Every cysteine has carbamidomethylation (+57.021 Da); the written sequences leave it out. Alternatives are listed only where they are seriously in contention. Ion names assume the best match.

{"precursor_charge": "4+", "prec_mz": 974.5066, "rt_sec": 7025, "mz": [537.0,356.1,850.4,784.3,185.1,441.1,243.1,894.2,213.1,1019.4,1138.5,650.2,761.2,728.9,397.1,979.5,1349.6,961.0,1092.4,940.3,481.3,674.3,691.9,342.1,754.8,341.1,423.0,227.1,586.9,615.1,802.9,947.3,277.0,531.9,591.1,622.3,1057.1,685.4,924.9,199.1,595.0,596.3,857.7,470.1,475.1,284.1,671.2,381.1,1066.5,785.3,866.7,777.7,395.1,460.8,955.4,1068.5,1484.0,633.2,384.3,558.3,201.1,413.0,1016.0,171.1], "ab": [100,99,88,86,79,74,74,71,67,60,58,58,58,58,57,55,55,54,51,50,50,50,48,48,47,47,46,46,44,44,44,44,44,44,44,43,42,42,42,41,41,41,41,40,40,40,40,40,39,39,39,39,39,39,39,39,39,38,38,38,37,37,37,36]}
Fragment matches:
y(3)	423.0
y(4)	537.0
y(5)	650.2
y(7)	850.4
y(8)	979.5
y(9)	1092.4
y(11)	1349.6
y(26) 2+	1484.0
b(3)	356.1
b(7)	784.3
b(17) 2+	924.9
a(2)	199.1
b(7) isotope	785.3
Match: ILELPFASGTM[Oxidation]SM[Oxidation]LVLLPDEVSGLEQLESIINFEK (prob. 90%)
Modifications: oxidation on M11 and oxidation on M13
Error: +1.0 ppm
Bonds covered: 11 of 34
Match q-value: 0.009

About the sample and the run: Peptides were produced with trypsin as the protease. Frag. method: HCD. Expect fragment mass errors of up to 0.5 m/z.